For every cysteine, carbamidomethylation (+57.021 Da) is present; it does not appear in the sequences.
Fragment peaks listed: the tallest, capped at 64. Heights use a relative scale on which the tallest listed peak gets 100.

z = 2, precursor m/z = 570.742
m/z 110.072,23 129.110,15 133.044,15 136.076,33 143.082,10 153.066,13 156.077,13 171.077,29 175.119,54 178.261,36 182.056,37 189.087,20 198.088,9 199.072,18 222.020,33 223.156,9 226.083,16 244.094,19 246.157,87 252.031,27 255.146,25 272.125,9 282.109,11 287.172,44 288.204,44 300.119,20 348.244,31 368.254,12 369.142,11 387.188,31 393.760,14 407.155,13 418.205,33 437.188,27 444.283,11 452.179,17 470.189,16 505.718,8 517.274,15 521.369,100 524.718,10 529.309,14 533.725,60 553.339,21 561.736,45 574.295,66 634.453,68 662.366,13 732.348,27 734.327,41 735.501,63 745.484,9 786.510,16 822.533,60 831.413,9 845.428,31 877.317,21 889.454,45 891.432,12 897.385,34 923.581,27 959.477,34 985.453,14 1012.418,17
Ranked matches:
- QDYCGVGDAR (very strong)
Elemental formula: C45H69N15O18S
Explained intensity: 29%
Cleavages seen: 8 of 9
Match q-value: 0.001
Protein match: Exodeoxyribonuclease III protein (xthA3, Q2K371)
Fragment assignments: 133.04 imm C(cam) | 136.08 imm Y | 175.12 y1+ | 226.08 b2-H2O+ | 244.09 b2+ | 246.16 y2+ | 272.13 VGD internal | 407.16 b3+ | 418.21 y4+ | 517.27 y5+ | 561.74 precursor-H2O++ | 574.30 y6+ | 734.33 y7+ | 877.32 b8-H2O+ | 897.39 y8+ | 1012.42 y9+

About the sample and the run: organism=Rhizobium etli CFN 42. Recorded for this sample: strain: CFN42; material: free-living cells; setting: free-living culture; time: 6 h growth; medium: minimal medium with ammonium chloride and succinate. Enzyme: trypsin. The instrument in this experiment was LTQ; ions were fragmented by HCD.